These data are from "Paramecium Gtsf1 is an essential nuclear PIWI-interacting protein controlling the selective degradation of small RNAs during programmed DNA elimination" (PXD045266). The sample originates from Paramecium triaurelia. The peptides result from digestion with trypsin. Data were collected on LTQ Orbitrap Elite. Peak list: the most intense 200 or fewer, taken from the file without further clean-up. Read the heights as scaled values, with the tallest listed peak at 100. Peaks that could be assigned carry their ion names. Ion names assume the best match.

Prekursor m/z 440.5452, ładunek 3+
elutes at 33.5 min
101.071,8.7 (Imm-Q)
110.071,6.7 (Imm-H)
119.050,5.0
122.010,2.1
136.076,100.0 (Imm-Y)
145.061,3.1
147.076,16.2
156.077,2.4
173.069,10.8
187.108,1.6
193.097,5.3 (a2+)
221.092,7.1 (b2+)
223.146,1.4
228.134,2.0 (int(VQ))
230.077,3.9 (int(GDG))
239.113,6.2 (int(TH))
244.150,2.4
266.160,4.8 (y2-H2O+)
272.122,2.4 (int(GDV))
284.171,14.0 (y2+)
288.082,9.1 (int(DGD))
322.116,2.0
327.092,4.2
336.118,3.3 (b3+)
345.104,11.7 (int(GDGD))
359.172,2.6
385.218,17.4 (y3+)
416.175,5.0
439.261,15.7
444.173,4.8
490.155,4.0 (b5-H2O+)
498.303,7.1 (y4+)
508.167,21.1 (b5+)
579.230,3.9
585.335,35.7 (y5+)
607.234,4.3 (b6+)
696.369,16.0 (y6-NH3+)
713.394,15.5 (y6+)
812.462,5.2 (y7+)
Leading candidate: YGDGDVQSITHK
Confidence: 99%
Also possible: -
Modified residues: none
Molecular formula: C56H86N16O21
Calculated mass: 1318.6153 Da
Cleavages seen: 8 of 11
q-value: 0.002